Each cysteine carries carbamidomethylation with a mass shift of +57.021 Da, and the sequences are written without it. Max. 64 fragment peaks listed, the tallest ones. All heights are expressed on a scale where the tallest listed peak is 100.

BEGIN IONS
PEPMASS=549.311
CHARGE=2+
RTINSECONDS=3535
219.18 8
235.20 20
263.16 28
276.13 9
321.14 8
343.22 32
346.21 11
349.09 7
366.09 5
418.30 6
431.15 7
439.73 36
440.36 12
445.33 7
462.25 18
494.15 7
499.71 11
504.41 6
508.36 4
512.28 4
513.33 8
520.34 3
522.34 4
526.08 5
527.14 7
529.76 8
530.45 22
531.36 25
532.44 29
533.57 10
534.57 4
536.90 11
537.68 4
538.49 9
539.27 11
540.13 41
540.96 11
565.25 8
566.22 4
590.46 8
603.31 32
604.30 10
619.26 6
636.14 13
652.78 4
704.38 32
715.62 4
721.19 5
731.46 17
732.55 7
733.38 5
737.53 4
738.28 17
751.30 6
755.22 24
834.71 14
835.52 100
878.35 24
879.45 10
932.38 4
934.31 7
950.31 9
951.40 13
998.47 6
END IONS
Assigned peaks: 235.20 -> a2 or y2-17 | 263.16 -> b2 | 349.09 -> y3 | 366.09 -> a3 | 418.30 -> y7^2+ | 445.33 -> y4-17 | 462.25 -> y4 | 499.71 -> y8^2+ | 508.36 -> b4 | 540.13 -> precursor-18^2+ | 590.46 -> y5 | 619.26 -> b5-17 | 636.14 -> b5 | 704.38 -> y6 | 835.52 -> y7 | 998.47 -> y8
Interpretation: VYMNQLPVK[Label:13C(6)] (prob. 0.99)
PTMs: a heavy SILAC label on K9
Theoretical neutral mass: 1096.6046 Da
Bond coverage: 6 of 8
Protein match: Proteasome-interacting protein CIC1 (CIC1, P38779)
Position in protein: 229-237
Precursor neutral mass: 1096.607 Da

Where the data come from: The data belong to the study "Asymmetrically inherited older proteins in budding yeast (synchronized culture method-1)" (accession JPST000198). The sample material stems from Saccharomyces cerevisiae. The study looks for older proteins that are asymmetrically kept by budding yeast mother cells during division. Cells were synchronized in G1 with alpha-factor mating pheromone, then grown through one cycle while newly made proteins were labelled with a stable isotope amino acid. Mother and daughter cells were then separated and analysed in three datasets, each split into fractions. Sample conditions: material: daughter cells; treatment: alpha-factor synchronization; time: one cell cycle after G1 release; fraction: fraction 22. Digestion was done with trypsin. Instrument for these spectra: LTQ Orbitrap. Fragment m/z values are accurate only to about 0.5.